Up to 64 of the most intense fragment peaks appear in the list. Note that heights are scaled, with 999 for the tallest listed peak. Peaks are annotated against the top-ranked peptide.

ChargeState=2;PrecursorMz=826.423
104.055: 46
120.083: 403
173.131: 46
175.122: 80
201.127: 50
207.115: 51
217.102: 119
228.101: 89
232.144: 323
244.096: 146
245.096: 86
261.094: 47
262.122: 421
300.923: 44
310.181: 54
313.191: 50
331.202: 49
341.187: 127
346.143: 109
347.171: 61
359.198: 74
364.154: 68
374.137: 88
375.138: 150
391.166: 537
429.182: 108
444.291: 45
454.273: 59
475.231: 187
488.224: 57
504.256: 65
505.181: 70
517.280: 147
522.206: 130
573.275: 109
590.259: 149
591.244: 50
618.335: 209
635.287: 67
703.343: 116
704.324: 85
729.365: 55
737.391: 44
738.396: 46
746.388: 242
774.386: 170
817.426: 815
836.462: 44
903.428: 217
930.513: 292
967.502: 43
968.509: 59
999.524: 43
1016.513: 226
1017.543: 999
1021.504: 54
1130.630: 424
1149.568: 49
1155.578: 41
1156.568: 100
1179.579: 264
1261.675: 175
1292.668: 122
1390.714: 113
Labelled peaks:
175.122: y_1 +R
232.144: y_2 +G
347.171: y_3 +D
517.280: y_5 +GL
618.335: y_6 +T
746.388: y_7 +Q
817.426: y_8 +A
930.513: y_9 +I
1017.543: y_10 +S
1130.630: y_11 +L
1261.675: y_12 +M
1390.714: y_13 +E
262.122: b_2 +FN
391.166: b_3 +E
522.206: b_4 +M
635.287: b_5 +L
729.365: y_7-NH3
245.096: b_2-NH3
374.137: b_3-NH3
505.181: b_4-NH3
173.131: int(LS-CO)
201.127: int(LS)
244.096: int(NE)
261.094: int(EM)
313.191: int(IAQ)
375.138: int(NEM)
488.224: int(NEML)
104.055: Imm-M
120.083: Imm-F
Peptide call: FNEMLSIAQTGLDGR
Est. probability: 99%
Could also be: -
Modified residues: none; Chemical formula: C70H114N20O24S; Intensity explained: 66%; Bonds covered: 12 of 14; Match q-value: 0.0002; From protein: LCP family protein (RAK27_08945, A0AAW9K5X0); Residues whose order the peaks leave open: F1-N2, G11-L12
Looks chimeric with: FSEMGMMVNEAIYK (2+, m/z 825.39): y_2 310.181, b_3 364.154, y_6 737.391, y_7 836.462, y_8 967.502

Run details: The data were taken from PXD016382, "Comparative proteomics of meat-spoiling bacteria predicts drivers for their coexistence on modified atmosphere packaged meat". Recorded for this sample: material: bacterial cells; medium: meat simulation medium; time: exponential growth phase. The sample was digested using trypsin. Instrument: Q Exactive HF-X, HCD.